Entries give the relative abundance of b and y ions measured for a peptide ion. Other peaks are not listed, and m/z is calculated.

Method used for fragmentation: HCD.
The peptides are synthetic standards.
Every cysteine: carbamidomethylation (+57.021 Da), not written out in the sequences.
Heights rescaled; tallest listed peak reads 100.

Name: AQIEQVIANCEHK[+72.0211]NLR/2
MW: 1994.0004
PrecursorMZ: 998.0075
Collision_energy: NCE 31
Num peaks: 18
175.119 21 y1
200.103 100 b2
288.203 7 y2
313.187 28 b3
402.246 14 y3
442.230 30 b4
570.288 18 b5
602.362 17 y4
669.357 31 b6
739.421 21 y5
782.441 4 b7
797.388 2 b13 2+
853.478 4 b8
868.464 10 y6
910.952 1 b15 2+
1553.785 1 y12
1593.769 5 b13
1707.812 2 b14

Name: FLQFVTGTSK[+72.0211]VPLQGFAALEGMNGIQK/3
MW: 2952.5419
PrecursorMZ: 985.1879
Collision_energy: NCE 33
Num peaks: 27
147.113 28 y1
261.160 30 b2
275.171 28 y2
389.218 69 b3
445.277 35 y4
536.287 25 b4
559.320 35 y5
635.355 35 b5
690.360 18 y6
736.403 24 b6
747.382 83 y7
793.424 17 b7
837.438 13 y16 2+
876.424 100 y8
894.472 14 b8
981.504 10 b9
989.508 72 y9
1060.546 82 y10
1131.583 61 y11
1132.602 33 b21 2+
1181.620 15 b10
1278.651 24 y12
1280.688 32 b11
1335.673 59 y13
1463.731 24 y14
1673.868 46 y16
1675.905 17 b15

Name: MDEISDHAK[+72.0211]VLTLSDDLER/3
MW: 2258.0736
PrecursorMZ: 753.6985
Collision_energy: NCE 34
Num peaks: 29
175.119 29 y1
247.075 41 b2
304.162 3 y2
376.117 35 b3
417.246 33 y3
489.201 2 b4
532.273 32 y4
550.240 15 b9 2+
599.774 4 b10 2+
647.299 25 y5
706.840 3 b12 2+
734.332 100 y6
784.918 8 y13 2+
828.319 8 b7
847.416 68 y7
885.947 9 y15 2+
899.356 18 b8
942.489 8 y16 2+
948.463 94 y8
1007.010 7 y17 2+
1061.547 50 y9
1064.524 15 y18 2+
1099.472 45 b9
1160.616 27 y10
1198.541 42 b10
1311.625 7 b11
1360.732 14 y11
1412.673 3 b12
1431.769 13 y12

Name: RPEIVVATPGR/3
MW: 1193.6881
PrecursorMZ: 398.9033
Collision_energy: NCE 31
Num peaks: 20
165.100 17 y3 2+
175.119 42 y1
192.106 2 b3 2+
215.624 6 y4 2+
232.140 9 y2
248.648 3 b4 2+
254.161 9 b2
298.182 5 b5 2+
329.193 71 y3
347.716 4 b6 2+
383.204 45 b3
430.241 47 y4
433.758 1 b8 2+
496.288 96 b4
501.278 74 y5
595.356 100 b5
600.346 39 y6
694.425 35 b6
699.415 3 y7
765.462 16 b7

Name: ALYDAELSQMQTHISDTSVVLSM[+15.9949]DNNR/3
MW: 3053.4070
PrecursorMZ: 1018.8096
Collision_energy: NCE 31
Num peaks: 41
175.119 16 y1
185.128 100 b2
289.162 2 y2
348.192 59 b3
403.205 25 y3
433.195 20 y7 2+
463.219 50 b4
482.729 6 y8 2+
518.232 6 y4
532.264 9 y9 2+
534.256 16 b5
663.298 6 b6
665.267 11 y5
752.299 54 y6
776.383 20 b7
801.385 29 b14 2+
852.404 29 y15 2+
863.415 9 b8
865.383 59 y7
902.928 5 y16 2+
964.452 27 y8
991.473 18 b9
996.454 18 b18 2+
1032.478 18 y18 2+
1063.520 35 y9
1096.507 11 y19 2+
1122.514 27 b10
1140.023 41 y20 2+
1196.565 42 y21 2+
1250.572 9 b11
1251.600 11 y11
1261.087 35 y22 2+
1296.605 20 y23 2+
1354.119 10 y24 2+
1366.627 3 y12
1435.650 18 y25 2+
1440.655 6 b26 2+
1453.659 19 y13
1566.743 3 y14
1601.763 1 b14
1804.849 11 y16

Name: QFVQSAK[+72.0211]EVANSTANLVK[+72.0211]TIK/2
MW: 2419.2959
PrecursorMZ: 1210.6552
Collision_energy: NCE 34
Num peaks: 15
147.113 36 y1
276.134 58 b2
361.245 30 y3
375.203 73 b3
561.361 100 y4
660.429 54 y5
773.513 22 y6
887.556 23 y7
1059.641 21 y9
1146.673 41 y10
1260.716 44 y11
1331.753 96 y12
1430.821 48 y13
1559.864 60 y14
1918.049 23 y17

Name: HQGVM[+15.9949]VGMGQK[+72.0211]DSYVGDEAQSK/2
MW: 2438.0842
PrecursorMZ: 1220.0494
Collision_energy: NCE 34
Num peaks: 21
147.113 10 y1
234.145 41 y2
266.125 100 b2
362.203 23 y3
422.215 54 b4
433.241 52 y4
562.283 51 y5
569.250 24 b5
621.292 13 b11 2+
668.318 20 b6
677.310 10 y6
734.332 88 y7
833.400 34 y8
856.380 22 b8
1041.460 13 b10
1083.495 43 y10
1198.522 15 y11
1356.604 19 b12
1583.718 18 y14
1606.699 15 b14
1771.780 16 y16

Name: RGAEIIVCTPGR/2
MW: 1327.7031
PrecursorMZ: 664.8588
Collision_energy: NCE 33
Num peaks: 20
175.119 89 y1
285.167 7 b3
320.692 9 b6 2+
329.193 46 y3
370.227 10 b7 2+
414.210 54 b4
430.241 14 y4
527.294 21 b5
590.271 19 y5
640.378 48 b6
689.340 35 y6
739.446 54 b7
802.424 45 y7
899.477 20 b8
915.508 56 y8
1000.524 74 b9
1044.551 15 y9
1115.588 19 y10
1154.599 22 b11
1172.609 100 y11

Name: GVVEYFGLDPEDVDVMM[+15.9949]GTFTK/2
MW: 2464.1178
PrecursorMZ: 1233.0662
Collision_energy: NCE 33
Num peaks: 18
147.113 48 y1
157.097 29 b2
248.160 19 y2
256.166 70 b3
385.208 56 b4
395.229 23 y3
548.271 15 b5
553.298 31 y5
695.340 10 b6
700.333 36 y6
831.374 28 y7
930.442 26 y8
1045.469 25 y9
1144.538 18 y10
1388.607 17 y12
1485.660 100 y13
1600.687 19 y14
1770.792 15 y16

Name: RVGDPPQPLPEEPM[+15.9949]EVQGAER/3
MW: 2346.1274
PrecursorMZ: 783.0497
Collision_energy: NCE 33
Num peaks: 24
157.103 2 b3 2+
175.119 19 y1
263.143 7 b5 2+
304.162 3 y2
311.669 9 b6 2+
375.698 17 b7 2+
424.225 18 b8 2+
428.225 100 b4
432.220 10 y4
468.216 3 y8 2+
480.767 10 b9 2+
516.743 23 y9 2+
525.278 24 b5
560.279 12 y5
581.264 3 y10 2+
659.347 8 y6
694.312 22 y12 2+
750.389 76 b7
788.390 8 y7
960.526 27 b9
1032.478 33 y9
1161.521 5 y10
1315.664 8 b12
1387.616 37 y12

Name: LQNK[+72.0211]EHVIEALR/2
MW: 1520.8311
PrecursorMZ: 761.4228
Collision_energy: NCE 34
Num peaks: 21
175.119 100 y1
242.150 78 b2
288.203 12 y2
356.193 38 b3
359.240 27 y3
419.251 9 y7 2+
488.283 32 y4
556.309 12 b4
583.830 16 y9 2+
601.367 60 y5
640.852 35 y10 2+
700.435 50 y6
704.881 19 y11 2+
822.410 14 b6
837.494 100 y7
921.479 18 b7
966.537 74 y8
1034.563 10 b8
1163.605 13 b9
1166.653 29 y9
1280.696 89 y10